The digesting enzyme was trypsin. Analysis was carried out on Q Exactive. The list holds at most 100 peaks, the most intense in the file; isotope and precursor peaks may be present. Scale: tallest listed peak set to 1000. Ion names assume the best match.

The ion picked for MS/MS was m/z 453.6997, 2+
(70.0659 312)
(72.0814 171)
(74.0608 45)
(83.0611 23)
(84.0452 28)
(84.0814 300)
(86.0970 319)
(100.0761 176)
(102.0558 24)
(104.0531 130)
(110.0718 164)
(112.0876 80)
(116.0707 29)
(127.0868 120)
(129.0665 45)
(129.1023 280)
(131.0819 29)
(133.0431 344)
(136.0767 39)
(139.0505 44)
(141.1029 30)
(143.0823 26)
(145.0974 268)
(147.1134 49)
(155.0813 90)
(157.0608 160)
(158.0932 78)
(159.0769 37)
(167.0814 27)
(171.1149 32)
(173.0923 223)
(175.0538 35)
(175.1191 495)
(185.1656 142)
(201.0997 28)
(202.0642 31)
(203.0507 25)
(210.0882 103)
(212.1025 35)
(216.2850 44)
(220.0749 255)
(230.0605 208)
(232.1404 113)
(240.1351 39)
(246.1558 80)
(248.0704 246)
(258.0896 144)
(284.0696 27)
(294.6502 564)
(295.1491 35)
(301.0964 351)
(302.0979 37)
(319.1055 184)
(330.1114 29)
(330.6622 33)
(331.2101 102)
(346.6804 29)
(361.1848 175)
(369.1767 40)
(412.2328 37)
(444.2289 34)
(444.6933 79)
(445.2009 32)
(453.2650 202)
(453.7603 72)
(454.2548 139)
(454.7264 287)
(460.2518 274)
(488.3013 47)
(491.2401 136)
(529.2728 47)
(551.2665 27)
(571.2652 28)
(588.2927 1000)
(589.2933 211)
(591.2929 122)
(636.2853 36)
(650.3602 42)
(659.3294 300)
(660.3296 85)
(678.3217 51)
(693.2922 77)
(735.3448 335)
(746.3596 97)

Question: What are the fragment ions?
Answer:
175.12: y1 +R
232.14: y2 +G
331.21: y3 +V
491.24: y4 +C(+57.02)
588.29: y5 +P
294.65: y5++
659.33: y6 +A
746.36: y7 +S
248.07: b2 +C(+57.02)S
319.11: b3 +A
158.09: y1-NH3
571.27: y5-NH3
230.06: b2-H2O
301.10: b3-H2O
133.04: a1
220.07: a2
444.69: prec-H2O++
131.08: int(SA-CO)
159.08: int(SA)
258.09: int(PC(+57.02))
70.07: imm. P
72.08: imm. V
112.09: imm. R-NH3
295.15: y5++ isotope
302.10: b3-H2O isotope
589.29: y5 isotope
660.33: y6 isotope

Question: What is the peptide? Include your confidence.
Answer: C(+57.02)SAPC(+57.02)VGR [very high, 99%]
Probably co-isolated: ATGSMVADR [z=2] - b2 173.09, y3 361.18, y4 460.25, y5 591.29, y6 678.32, y7 735.34